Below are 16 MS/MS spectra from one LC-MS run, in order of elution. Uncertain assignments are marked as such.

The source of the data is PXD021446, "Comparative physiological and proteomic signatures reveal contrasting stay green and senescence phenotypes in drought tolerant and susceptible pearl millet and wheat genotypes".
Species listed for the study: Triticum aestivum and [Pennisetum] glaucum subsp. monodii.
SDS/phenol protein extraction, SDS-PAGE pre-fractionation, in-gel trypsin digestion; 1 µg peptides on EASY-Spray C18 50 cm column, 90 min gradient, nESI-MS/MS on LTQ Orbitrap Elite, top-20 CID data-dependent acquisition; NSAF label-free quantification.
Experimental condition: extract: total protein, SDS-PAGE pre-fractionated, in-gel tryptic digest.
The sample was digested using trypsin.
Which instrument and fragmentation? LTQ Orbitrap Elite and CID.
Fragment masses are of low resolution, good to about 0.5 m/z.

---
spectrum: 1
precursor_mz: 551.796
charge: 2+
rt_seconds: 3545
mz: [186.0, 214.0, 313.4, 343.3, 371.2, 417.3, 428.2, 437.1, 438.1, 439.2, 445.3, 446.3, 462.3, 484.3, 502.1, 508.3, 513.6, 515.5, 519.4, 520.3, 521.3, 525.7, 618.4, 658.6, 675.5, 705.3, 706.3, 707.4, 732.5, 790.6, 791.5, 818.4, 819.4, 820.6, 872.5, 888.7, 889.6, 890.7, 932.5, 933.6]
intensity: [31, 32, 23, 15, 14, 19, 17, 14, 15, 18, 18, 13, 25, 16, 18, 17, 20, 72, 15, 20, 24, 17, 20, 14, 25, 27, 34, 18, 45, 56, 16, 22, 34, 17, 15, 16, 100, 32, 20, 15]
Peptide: NVVDSEK[+43.0058]LR (confidence 0.85)
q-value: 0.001
Peak assignments:
- 186.0: a2+
- 214.0: b2+
- 313.4: b3+
- 428.2: b4+
- 515.5: b5+
- 675.5: y5+
- 790.6: y6+
- 791.5: y6+ isotope
- 872.5: y7-NH3+
- 889.6: y7+
- 890.7: y7+ isotope

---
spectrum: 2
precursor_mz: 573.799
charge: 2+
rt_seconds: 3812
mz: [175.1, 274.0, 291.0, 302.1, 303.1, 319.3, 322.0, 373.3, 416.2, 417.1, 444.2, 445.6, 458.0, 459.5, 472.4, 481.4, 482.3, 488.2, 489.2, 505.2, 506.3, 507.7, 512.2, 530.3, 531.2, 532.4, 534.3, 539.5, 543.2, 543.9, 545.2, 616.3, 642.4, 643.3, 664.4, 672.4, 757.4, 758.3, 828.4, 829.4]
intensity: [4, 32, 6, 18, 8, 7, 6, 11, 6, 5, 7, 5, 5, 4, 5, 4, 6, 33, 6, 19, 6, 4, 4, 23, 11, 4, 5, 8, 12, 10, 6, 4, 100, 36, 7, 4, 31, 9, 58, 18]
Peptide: K[+43.0058]FADPELQR (confidence 0.70) or [+43.0058]-KFADPELQR (confidence 0.15)
Too few site-determining ions to place the modification firmly.
Peak assignments (first sequence):
- 175.1: y1+
- 302.1: b2-NH3+
- 319.3: b2+
- 373.3: b3-NH3+
- 416.2: y3+
- 488.2: y8++ or b4-NH3+
- 505.2: b4+
- 506.3: b4+ isotope
- 642.4: y5+
- 643.3: y5+ isotope
- 757.4: y6+
- 758.3: y6+ isotope
- 828.4: y7+
- 829.4: y7+ isotope

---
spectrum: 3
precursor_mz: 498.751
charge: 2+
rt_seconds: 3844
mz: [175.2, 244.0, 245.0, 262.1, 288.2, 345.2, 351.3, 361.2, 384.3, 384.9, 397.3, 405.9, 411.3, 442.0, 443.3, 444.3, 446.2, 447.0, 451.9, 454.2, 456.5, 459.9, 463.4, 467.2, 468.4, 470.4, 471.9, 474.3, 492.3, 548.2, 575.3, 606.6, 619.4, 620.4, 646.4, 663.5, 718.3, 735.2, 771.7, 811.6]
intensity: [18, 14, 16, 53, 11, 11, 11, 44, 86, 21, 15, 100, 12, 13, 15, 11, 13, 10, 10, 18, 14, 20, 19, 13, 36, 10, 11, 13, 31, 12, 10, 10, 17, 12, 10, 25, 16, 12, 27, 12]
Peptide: ADFK[+43.0058]MVSR (confidence 0.85)
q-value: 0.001
Peak assignments:
- 175.2: y1+
- 262.1: y2+
- 361.2: y3+
- 405.9: y6++
- 463.4: y7++
- 474.3: y4-H2O+
- 492.3: y4+
- 646.4: y5-NH3+
- 663.5: y5+
- 718.3: b6-NH3+

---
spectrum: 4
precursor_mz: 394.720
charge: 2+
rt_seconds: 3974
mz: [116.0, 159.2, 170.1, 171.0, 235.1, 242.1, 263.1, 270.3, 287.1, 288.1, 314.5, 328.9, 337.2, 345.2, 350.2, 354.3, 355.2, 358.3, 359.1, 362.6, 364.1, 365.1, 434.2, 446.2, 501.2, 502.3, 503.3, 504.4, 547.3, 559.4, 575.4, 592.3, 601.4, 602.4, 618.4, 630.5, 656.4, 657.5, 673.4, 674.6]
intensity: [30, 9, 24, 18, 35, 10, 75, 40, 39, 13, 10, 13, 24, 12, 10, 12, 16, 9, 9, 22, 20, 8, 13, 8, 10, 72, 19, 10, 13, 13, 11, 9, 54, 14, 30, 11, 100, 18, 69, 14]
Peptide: VAALM[+15.9949]K[+43.0058]P (confidence 0.90)
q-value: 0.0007
Peak assignments:
- 116.0: y1+
- 242.1: b3+
- 287.1: y2+
- 337.2: b4-H2O+ or b6++
- 345.2: y6++
- 355.2: b4+
- 434.2: y3+
- 502.3: b5+
- 503.3: b5+ isotope
- 547.3: y4+
- 618.4: y5+
- 673.4: b6+
- 674.6: b6+ isotope

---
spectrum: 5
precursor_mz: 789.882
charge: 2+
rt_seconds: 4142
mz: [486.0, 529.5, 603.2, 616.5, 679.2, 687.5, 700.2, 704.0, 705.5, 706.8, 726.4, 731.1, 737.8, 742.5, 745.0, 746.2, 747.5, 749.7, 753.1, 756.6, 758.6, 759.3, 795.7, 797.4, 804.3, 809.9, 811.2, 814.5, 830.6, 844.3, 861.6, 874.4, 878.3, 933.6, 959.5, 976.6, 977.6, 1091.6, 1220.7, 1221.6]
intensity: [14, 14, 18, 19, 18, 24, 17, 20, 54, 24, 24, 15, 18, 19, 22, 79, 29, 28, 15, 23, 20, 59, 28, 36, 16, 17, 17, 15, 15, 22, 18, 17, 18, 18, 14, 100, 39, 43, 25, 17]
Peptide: GMAVEDPSSPYK[+43.0058]VR (confidence 0.40)
Peak assignments:
- 603.2: b6+
- 687.5: y5-H2O+
- 705.5: y5+
- 874.4: b9+
- 959.5: y8-NH3+
- 976.6: y8+
- 977.6: y8+ isotope
- 1091.6: y9+
- 1220.7: y10+
- 1221.6: y10+ isotope

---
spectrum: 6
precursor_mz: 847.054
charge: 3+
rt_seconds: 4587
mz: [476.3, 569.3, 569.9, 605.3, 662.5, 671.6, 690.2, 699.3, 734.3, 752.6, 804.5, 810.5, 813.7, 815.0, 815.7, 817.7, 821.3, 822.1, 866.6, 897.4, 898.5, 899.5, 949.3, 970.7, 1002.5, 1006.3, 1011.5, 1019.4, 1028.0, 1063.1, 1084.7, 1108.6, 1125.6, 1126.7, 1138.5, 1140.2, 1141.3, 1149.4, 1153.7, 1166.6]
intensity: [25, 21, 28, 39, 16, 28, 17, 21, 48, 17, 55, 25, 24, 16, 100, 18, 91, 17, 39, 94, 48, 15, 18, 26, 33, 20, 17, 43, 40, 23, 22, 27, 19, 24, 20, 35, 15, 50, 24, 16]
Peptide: unidentified

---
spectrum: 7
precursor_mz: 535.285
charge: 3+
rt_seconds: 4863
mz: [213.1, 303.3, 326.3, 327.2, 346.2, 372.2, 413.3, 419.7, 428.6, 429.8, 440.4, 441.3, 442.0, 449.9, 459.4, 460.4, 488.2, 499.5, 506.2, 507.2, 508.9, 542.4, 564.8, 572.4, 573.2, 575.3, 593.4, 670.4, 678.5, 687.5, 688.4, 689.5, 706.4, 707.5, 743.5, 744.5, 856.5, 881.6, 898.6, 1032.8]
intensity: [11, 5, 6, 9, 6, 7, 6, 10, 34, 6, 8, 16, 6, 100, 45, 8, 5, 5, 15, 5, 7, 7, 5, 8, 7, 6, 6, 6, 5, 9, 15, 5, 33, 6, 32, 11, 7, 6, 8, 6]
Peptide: FTEQSLPNDLLK[+43.0058]R (confidence 0.90)
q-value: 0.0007
Peak assignments:
- 346.2: y2+
- 441.3: y3-H2O+ or y7-NH3++
- 449.9: y7++
- 459.4: y3+
- 460.4: y3+ isotope
- 488.2: b4-H2O+
- 506.2: b4+
- 507.2: b4+ isotope
- 572.4: y4+
- 575.3: b5-H2O+
- 593.4: b5+
- 678.5: y11++
- 687.5: y5+
- 688.4: b6-H2O+
- 689.5: b6-H2O+ isotope
- 706.4: b6+
- 707.5: b6+ isotope
- 898.6: y7+

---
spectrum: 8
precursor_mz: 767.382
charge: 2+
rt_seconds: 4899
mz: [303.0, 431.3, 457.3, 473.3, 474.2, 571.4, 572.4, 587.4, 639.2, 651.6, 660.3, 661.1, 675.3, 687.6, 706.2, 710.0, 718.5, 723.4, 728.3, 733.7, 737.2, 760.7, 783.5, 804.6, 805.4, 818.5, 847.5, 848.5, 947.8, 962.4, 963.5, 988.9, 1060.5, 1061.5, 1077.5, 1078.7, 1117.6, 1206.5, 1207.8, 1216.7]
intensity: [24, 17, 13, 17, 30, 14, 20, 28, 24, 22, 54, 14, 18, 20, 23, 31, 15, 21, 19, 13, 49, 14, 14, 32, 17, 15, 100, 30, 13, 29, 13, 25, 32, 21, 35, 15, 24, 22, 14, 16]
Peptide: DVLEDDPYLK[+43.0058]QR (confidence 0.90)
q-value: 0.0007
Peak assignments:
- 303.0: y2+
- 457.3: b4+
- 474.2: y3+
- 572.4: b5+
- 587.4: y4+
- 660.3: y10++
- 710.0: y11++
- 847.5: y6+
- 848.5: y6+ isotope
- 962.4: y7+
- 963.5: y7+ isotope
- 1060.5: b9+
- 1061.5: b9+ isotope
- 1077.5: y8+
- 1206.5: y9+

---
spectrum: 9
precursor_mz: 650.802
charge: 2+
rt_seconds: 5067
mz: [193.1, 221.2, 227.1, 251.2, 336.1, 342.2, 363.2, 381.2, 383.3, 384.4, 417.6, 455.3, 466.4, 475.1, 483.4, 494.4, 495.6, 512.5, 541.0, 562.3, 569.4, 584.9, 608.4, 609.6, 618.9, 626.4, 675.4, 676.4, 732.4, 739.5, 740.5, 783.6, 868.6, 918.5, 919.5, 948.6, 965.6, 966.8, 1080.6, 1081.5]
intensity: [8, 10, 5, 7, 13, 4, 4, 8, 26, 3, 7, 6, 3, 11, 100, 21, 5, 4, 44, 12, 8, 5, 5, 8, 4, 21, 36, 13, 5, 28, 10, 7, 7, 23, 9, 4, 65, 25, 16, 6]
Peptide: GYDPEIGWHLN (confidence 0.99)
Termini: one end was not made by the enzyme
Peak assignments:
- 193.1: a2+
- 221.2: b2+
- 336.1: b3+
- 383.3: y3+
- 384.4: y3+ isotope
- 483.4: y8++
- 541.0: y9++
- 562.3: b5+
- 569.4: y4+
- 584.9: b10++
- 608.4: y5-H2O+
- 626.4: y5+
- 675.4: b6+
- 676.4: b6+ isotope
- 732.4: b7+
- 739.5: y6+
- 740.5: y6+ isotope
- 868.6: y7+
- 918.5: b8+
- 919.5: b8+ isotope
- 948.6: y8-NH3+
- 965.6: y8+
- 1080.6: y9+
- 1081.5: y9+ isotope

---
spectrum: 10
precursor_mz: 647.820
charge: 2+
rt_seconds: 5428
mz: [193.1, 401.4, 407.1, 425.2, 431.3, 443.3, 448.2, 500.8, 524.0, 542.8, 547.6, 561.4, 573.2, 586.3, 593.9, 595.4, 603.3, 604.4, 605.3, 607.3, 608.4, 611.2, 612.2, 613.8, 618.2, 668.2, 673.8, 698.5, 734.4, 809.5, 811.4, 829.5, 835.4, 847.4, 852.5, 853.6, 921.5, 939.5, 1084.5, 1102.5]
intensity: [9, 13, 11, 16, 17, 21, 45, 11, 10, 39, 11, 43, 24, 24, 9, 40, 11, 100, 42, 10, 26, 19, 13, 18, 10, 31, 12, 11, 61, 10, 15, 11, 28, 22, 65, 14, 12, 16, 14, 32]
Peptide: IYK[+43.0058]ISGFSYSS (confidence 0.75) or [+43.0058]-IYKISGFSYSS (confidence 0.10)
Too few site-determining ions to place the modification firmly.
Peak assignments (first sequence):
- 193.1: y2+
- 425.2: y4-H2O+
- 431.3: b3-NH3+
- 443.3: y4+
- 448.2: b3+
- 500.8: y9-H2O++
- 561.4: b4+
- 595.4: b10++
- 734.4: y7+
- 829.5: y8-H2O+
- 835.4: b7-NH3+
- 847.4: y8+
- 852.5: b7+
- 853.6: b7+ isotope
- 921.5: b8-H2O+
- 939.5: b8+
- 1084.5: b9-H2O+
- 1102.5: b9+

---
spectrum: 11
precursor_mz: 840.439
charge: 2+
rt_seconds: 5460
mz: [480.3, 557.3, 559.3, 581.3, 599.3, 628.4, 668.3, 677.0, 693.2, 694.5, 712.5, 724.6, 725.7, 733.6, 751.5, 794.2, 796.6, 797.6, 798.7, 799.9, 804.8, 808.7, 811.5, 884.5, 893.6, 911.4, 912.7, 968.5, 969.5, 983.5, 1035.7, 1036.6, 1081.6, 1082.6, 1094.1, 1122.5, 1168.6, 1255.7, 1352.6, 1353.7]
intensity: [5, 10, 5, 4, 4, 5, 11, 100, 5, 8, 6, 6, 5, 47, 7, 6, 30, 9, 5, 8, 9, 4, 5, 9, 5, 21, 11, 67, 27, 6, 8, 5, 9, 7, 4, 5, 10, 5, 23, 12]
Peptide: LTLPSSIGN[+0.9840]GMQFVSK (confidence 0.98)
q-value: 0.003
Peak assignments:
- 480.3: y4+
- 581.3: b6-H2O+
- 599.3: b6+
- 628.4: y12++
- 677.0: y13++
- 694.5: b7-H2O+
- 712.5: b7+
- 733.6: y14++
- 751.5: b8-H2O+
- 796.6: y7+
- 797.6: y7+ isotope
- 884.5: b9+
- 893.6: y8-H2O+
- 911.4: y8+
- 968.5: y9+
- 969.5: y9+ isotope
- 1081.6: y10+
- 1082.6: y10+ isotope
- 1168.6: y11+
- 1255.7: y12+
- 1352.6: y13+
- 1353.7: y13+ isotope

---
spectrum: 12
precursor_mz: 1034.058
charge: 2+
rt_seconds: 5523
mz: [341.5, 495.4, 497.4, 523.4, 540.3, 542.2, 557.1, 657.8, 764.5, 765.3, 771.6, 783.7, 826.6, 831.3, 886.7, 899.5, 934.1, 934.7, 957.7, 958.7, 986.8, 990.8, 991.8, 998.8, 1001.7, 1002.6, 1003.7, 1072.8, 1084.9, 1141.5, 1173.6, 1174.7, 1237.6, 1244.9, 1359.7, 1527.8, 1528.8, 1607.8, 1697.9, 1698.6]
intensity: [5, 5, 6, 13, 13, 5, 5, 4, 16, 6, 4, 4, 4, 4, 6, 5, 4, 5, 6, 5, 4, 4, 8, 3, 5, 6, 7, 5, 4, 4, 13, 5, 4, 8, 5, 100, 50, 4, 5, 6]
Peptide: K[+43.0058]VVGIPADATDADDVVAIVR (confidence 0.80) or [+43.0058]-KVVGIPADATDADDVVAIVR (confidence 0.10)
Too few site-determining ions to place the modification firmly.
Peak assignments (first sequence):
- 523.4: b5-NH3+
- 540.3: b5+
- 764.5: y15++
- 771.6: y7+
- 886.7: y8+
- 957.7: y9+
- 958.7: y9+ isotope
- 1173.6: y11+
- 1174.7: y11+ isotope
- 1244.9: y12+
- 1359.7: y13+
- 1527.8: y15+
- 1528.8: y15+ isotope
- 1697.9: y17+

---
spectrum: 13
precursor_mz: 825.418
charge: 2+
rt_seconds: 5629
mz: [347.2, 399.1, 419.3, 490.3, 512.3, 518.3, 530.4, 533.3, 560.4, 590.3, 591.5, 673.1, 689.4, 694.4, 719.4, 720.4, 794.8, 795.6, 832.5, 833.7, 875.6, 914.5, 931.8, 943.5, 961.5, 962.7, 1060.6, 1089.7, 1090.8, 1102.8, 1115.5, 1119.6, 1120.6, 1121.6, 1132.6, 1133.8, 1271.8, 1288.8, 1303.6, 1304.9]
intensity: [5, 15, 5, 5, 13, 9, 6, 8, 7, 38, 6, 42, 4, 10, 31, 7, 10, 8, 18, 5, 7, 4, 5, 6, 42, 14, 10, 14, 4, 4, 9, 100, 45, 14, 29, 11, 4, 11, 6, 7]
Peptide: FDVGVK[+43.0058]EIEGWTAR (confidence 0.90)
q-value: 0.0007
Peak assignments:
- 347.2: y3+
- 419.3: b4+
- 490.3: a5+
- 518.3: b5+
- 533.3: y4+
- 590.3: y5+
- 591.5: y5+ isotope
- 689.4: b6+
- 694.4: y12++
- 719.4: y6+
- 720.4: y6+ isotope
- 832.5: y7+
- 833.7: y7+ isotope
- 914.5: b8-NH3+
- 943.5: y8-H2O+
- 961.5: y8+
- 1060.6: b9+
- 1089.7: a10+
- 1115.5: y9-NH3+
- 1132.6: y9+
- 1271.8: y11-NH3+
- 1288.8: y11+
- 1303.6: b11+

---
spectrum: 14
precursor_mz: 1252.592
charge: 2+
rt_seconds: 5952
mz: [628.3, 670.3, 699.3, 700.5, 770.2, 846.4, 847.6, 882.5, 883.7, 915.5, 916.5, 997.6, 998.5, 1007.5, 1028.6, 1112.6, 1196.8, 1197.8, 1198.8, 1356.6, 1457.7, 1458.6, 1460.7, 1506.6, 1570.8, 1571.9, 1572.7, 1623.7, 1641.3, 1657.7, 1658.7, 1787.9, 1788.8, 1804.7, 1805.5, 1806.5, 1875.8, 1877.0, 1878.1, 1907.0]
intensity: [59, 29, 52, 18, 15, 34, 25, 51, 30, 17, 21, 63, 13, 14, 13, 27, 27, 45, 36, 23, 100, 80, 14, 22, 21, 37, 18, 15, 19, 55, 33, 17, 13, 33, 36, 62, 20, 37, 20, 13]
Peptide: [+43.0058]-AYVDHAFSITDEDDLVGGAVGGPR (confidence 0.35)
Peak assignments:
- 670.3: y8+
- 882.5: y10+
- 883.7: y10+ isotope
- 916.5: b8-H2O+
- 997.6: y11+
- 998.5: y11+ isotope
- 1112.6: y12+
- 1356.6: y14+
- 1457.7: y15+
- 1458.6: y15+ isotope
- 1570.8: y16+
- 1657.7: y17+
- 1658.7: y17+ isotope
- 1787.9: y18-NH3+
- 1788.8: y18-NH3+ isotope
- 1804.7: y18+
- 1805.5: y18+ isotope
- 1875.8: y19+

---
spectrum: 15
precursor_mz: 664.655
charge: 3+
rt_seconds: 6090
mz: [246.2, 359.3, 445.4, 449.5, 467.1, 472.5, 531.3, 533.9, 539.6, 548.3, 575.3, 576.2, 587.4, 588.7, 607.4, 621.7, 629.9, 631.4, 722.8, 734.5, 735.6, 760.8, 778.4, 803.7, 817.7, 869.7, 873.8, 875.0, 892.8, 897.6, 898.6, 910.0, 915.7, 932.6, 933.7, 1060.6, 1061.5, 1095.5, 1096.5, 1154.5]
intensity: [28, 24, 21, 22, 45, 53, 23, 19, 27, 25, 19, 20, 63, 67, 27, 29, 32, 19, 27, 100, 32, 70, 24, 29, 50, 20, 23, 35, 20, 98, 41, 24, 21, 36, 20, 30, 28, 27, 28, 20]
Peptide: TPDAFDNK[+43.0058]YYFDLIAR (confidence 0.85)
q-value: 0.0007
Peak assignments:
- 246.2: y2+
- 359.3: y3+
- 449.5: y7++ or y10+++
- 467.1: b8++
- 472.5: y4+
- 539.6: b9-H2O++
- 548.3: b9++
- 587.4: y5+
- 607.4: y9-H2O++
- 629.9: b10++
- 631.4: y15+++
- 734.5: y6+
- 735.6: y6+ isotope
- 760.8: b12++
- 817.7: b13++
- 873.8: b14++
- 897.6: y7+ or y14++
- 932.6: b8+
- 933.7: b8+ isotope
- 1060.6: y8+
- 1095.5: b9+

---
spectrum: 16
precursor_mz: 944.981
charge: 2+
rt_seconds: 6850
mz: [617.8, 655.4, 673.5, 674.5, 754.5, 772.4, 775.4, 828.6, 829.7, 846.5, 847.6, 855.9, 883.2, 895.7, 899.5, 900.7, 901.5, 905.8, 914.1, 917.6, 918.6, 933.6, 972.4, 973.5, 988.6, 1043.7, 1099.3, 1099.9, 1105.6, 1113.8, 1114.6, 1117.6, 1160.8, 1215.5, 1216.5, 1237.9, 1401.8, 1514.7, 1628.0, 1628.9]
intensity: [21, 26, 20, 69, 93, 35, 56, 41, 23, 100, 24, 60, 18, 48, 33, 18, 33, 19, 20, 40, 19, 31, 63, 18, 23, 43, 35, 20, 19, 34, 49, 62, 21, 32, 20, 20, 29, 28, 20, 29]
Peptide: [+43.0058]-ASAAVETVEAAATGELLDK (confidence 0.85)
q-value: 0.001; Protein match: transketolase (LOC123165497, A0A3B6TID0)
Peak assignments:
- 655.4: b7-H2O+
- 673.5: b7+
- 674.5: y6+
- 754.5: b8-H2O+
- 772.4: b8+
- 775.4: y7+
- 846.5: y8+
- 847.6: y8+ isotope
- 901.5: b9+
- 917.6: y9+
- 918.6: y9+ isotope
- 972.4: b10+
- 973.5: b10+ isotope
- 988.6: y10+
- 1114.6: b12+
- 1117.6: y11+
- 1215.5: b13+
- 1216.5: b13+ isotope
- 1401.8: b15+
- 1514.7: b16+